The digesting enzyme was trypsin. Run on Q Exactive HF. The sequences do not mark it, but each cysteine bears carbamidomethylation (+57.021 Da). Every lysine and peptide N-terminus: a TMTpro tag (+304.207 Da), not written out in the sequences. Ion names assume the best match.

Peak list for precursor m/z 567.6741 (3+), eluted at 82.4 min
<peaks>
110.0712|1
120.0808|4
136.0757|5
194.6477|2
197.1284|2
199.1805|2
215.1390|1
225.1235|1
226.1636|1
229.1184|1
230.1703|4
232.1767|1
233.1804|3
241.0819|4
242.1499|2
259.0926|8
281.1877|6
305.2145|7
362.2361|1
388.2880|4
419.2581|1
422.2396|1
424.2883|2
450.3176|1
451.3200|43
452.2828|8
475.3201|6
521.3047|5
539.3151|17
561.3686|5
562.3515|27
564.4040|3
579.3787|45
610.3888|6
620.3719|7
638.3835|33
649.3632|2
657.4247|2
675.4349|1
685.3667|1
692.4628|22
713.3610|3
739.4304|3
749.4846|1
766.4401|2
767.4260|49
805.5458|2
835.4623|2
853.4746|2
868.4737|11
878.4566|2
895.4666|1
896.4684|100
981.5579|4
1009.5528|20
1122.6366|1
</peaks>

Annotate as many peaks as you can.
451.32 → y1
226.16 → y1++
579.38 → y2
692.46 → y3
805.55 → y4
452.28 → b1
539.32 → b2
638.38 → b3
767.43 → b4
896.47 → b5
1009.55 → b6
1122.64 → b7
561.37 → y2-H2O
562.35 → y2-NH3
675.43 → y3-NH3
521.30 → b2-H2O
620.37 → b3-H2O
878.46 → b5-H2O
424.29 → a1
610.39 → a3
739.43 → a4
868.47 → a5
981.56 → a6
229.12 → internal VE
241.08 → internal EE-H2O
242.15 → internal IQ
259.09 → internal EE
120.08 → immonium F
305.21 → tag ion

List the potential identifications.
FSVEEIIQK
Reliability: firm
Could also be: nothing close

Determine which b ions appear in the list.
b1, b2, b3, b4, b5, b6 and b7.

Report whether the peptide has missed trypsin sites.
Zero.